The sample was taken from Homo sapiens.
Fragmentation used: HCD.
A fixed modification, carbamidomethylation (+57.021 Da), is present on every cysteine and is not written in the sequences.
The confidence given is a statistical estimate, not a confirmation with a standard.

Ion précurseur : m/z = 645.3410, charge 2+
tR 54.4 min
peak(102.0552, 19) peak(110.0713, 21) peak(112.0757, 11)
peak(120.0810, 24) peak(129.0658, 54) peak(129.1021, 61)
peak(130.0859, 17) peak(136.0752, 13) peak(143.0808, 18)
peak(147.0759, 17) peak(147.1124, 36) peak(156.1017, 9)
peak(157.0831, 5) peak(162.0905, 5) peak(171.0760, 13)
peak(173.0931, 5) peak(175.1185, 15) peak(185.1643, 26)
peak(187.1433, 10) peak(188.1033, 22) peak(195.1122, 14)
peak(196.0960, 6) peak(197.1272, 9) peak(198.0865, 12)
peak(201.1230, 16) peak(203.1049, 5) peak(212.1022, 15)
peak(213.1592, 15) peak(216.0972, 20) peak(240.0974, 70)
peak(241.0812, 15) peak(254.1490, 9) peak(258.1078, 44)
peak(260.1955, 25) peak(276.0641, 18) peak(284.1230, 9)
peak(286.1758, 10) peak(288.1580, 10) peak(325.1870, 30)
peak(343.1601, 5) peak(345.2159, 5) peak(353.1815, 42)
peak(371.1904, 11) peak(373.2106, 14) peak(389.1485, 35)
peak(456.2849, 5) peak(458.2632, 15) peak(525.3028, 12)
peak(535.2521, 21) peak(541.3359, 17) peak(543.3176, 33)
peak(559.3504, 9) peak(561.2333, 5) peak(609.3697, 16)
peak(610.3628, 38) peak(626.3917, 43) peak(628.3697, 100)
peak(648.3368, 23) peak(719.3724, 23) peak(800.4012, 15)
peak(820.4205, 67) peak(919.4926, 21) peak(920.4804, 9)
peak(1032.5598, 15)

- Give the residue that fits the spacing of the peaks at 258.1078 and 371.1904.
  That is a gap of 113.0826, so it matches leucine or isoleucine (L/I) (residue mass 113.0841).

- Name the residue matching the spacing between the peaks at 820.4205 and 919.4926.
  The gap comes to 99.0721. The residue that fits is valine (V), residue mass 99.0684.

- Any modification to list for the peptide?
  Modifications to report: none.

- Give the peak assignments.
  a1 102.0552, y1-H2O 129.1021, y1-NH3 130.0859, y1 147.1124, b2-H2O 240.0974, b2-NH3 241.0812, b2 258.1078, y2 260.1955, int TAL 286.1758, b3-H2O 353.1815, b3 371.1904, int LCD 389.1485, y4 535.2521, y5 648.3368, y6 719.3724, y7 820.4205, y8 919.4926

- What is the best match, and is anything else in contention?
  #1 EQLVTALCDIK: 99%

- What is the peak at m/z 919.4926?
  The peak at m/z 919.4926 is assigned to y8, which represents the last 8 residues (VTALCDIK), charge 1+.

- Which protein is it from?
  Proteasome subunit alpha type-4 (PSMA4, P25789), residues 108 to 118.

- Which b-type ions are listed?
  b2 and b3.

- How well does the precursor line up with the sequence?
  Since the calculated m/z is 645.3421, the error works out to -1.7 ppm.